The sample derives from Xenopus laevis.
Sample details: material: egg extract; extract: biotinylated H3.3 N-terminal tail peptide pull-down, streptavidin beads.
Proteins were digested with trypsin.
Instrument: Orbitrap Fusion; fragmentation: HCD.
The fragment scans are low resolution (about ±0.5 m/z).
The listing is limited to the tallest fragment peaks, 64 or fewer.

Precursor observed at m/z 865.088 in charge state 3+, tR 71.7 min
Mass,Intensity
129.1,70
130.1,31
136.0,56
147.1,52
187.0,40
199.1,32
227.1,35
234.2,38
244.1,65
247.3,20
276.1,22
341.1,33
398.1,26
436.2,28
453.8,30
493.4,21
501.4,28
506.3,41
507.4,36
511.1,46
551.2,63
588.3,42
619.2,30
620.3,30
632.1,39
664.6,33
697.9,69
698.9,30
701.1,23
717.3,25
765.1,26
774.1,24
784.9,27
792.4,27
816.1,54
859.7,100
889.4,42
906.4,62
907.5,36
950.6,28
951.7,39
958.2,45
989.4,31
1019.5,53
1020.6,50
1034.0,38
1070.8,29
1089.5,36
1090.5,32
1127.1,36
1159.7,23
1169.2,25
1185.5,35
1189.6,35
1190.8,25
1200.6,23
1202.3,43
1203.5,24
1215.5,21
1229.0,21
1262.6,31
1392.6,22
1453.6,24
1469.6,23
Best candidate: EGNDLYHEMIESGVINLKDTTSK
Assignment confidence: almost certain, 99%
Formula: C110H177N29O41S
Calculated monoisotopic mass: 2592.2377 Da
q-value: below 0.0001
Measured neutral mass: 2592.242 Da
Residues whose order the peaks leave open: E1-G2, D4-Y6, H7-I10, G13-V14, L17-K18
Explained peaks:
ion	m/z
y1-H2O	129.1
immonium Y	136.0
y1	147.1
b2	187.0
y2	234.2
y5²⁺	276.1
b4-H2O	398.1
y4	436.2
y8²⁺	453.8
y5	551.2
y11²⁺	588.3
y12²⁺	632.1
b12-H2O²⁺ or b12-NH3²⁺	701.1
y20³⁺	765.1
y7	792.4
y8	906.4
y8+i	907.5
y17²⁺	951.7
b17²⁺ or b8	958.2
y9	1019.5
b9 or y19²⁺	1089.5
b10	1202.3
b10+i	1203.5
b22-NH3²⁺ or b22-H2O²⁺	1215.5
y12	1262.6